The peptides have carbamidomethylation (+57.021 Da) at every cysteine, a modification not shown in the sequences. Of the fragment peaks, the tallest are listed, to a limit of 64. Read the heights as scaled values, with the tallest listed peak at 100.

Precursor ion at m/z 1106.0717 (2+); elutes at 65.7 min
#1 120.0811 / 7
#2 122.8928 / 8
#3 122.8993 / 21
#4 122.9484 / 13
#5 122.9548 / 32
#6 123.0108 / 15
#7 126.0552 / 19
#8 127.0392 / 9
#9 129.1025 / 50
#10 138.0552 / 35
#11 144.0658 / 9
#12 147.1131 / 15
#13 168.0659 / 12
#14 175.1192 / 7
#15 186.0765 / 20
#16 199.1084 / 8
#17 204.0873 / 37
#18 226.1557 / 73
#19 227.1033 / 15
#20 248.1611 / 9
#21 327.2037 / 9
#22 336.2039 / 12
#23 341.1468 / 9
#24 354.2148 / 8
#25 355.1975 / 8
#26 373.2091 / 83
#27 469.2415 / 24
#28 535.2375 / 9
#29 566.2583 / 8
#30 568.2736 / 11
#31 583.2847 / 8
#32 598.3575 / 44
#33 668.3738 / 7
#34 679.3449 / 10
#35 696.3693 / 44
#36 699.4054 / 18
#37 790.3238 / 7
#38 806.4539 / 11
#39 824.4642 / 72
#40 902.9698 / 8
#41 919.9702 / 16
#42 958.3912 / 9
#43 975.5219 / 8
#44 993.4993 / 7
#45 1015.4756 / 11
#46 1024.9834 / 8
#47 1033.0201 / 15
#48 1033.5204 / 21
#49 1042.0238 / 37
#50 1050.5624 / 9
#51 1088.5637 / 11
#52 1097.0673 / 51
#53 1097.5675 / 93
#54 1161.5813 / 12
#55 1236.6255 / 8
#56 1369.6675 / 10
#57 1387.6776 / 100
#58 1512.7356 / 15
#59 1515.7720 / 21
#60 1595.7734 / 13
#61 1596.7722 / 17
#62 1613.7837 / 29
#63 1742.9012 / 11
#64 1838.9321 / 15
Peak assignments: 147.1131 y1 +K, 373.2091 y3 +PE, 598.3575 y5 +PK, 699.4054 y6 +T, 975.5219 y8 +FE, 1161.5813 y10 +GE, 1387.6776 y12 +PE, 1515.7720 y13 +K, 1742.9012 y15 +NL, 993.4993 y17++ +QD, 1042.0238 y18++ +P, 226.1557 b2 +KP, 354.2148 b3 +Q, 469.2415 b4 +D, 583.2847 b5 +N, 696.3693 b6 +L, 824.4642 b7 +K, 1050.5624 b9 +PE, 1236.6255 b11 +GE, 1512.7356 b13 +FE, 1613.7837 b14 +T, 1838.9321 b16 +PK, 919.9702 b16++, 1033.0201 b18++ +PE, 129.1025 y1-H2O, 355.1975 y3-H2O, 1369.6675 y12-H2O, 336.2039 b3-H2O, 566.2583 b5-NH3, 679.3449 b6-NH3, 806.4539 b7-H2O, 1595.7734 b14-H2O, 1596.7722 b14-NH3, 668.3738 a6, 1097.0673 precursor-H2O++, 1097.5675 precursor-NH3++, 199.1084 int TP, 227.1033 int PE, 327.2037 int TPK, 341.1468 int PQD, 568.2736 int PQDNL, 120.0811 imm. F, 1033.5204 b18++ M+1
Proposed peptides:
1. KPQDNLKPEGEFETPKPEK [99%]
PTMs: none
Chemical formula: C98H155N25O33
Theoretical neutral mass: 2210.1219 Da
Mass error: +3.1 ppm
Intensity explained: 78%
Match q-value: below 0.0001
Observed mass: 2210.129 Da

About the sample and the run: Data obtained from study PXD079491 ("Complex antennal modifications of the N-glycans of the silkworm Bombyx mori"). Sample organism: Bombyx mori. The sample: extract: HILIC glycopeptide enrichment, trypsin in-solution digest. Protease: trypsin. Spectra were recorded on Q Exactive HF using HCD fragmentation.